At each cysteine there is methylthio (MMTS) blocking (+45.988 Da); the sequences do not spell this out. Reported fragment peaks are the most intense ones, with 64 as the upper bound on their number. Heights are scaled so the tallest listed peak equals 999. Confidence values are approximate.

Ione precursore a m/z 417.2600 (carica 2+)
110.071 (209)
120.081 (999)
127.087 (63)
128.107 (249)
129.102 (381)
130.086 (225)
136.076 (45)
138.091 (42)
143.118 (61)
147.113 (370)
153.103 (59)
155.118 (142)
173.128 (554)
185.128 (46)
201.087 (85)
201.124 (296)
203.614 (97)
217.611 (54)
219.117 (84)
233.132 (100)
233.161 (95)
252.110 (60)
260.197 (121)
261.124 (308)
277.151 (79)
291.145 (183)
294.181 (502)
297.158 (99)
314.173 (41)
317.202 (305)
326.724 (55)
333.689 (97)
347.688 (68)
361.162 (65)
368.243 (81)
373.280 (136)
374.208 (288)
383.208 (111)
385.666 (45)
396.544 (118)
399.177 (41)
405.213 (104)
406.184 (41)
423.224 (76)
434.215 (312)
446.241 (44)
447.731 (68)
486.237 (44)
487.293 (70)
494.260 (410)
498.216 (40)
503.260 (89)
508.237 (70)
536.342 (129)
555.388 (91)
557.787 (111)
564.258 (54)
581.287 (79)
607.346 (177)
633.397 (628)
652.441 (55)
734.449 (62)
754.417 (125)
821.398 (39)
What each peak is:
* 147.113 = y1
* 260.197 = y2
* 373.280 = y3
* 536.342 = y4
* 633.397 = y5
* 317.202 = y5^2
* 734.449 = y6
* 201.124 = b2
* 129.102 = y1-H2O
* 130.086 = y1-NH3
* 173.128 = a2
* 374.208 = PYI internal
* 487.293 = PYIL internal
* 136.076 = Imm-Y
Peptide candidates:
1. VTPYILK	confident
PTMs: none; Monoisotopic mass: 832.5058 Da; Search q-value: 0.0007; Protein: RCG54790, isoform CRA_c (Tomm5, A6IJ86); Location: 40-46; Measured neutral mass: 832.505 Da
Probably co-isolated: M[Oxidation]VNHFIAEFK, charge 3, m/z 417.88; its peaks: y2 294.181, y3 423.224, y4 494.260, b4 498.216, y5 607.346, y6 754.417

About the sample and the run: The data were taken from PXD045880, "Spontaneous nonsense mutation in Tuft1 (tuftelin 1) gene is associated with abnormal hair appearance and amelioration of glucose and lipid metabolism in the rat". The biological material was derived from Rattus norvegicus. The sample: strain: BXH6 recombinant inbred; material: liver; genotype: Tuft1 nonsense mutant. The protease here was trypsin. Spectra from Orbitrap Exploris 480, fragmentation method HCD.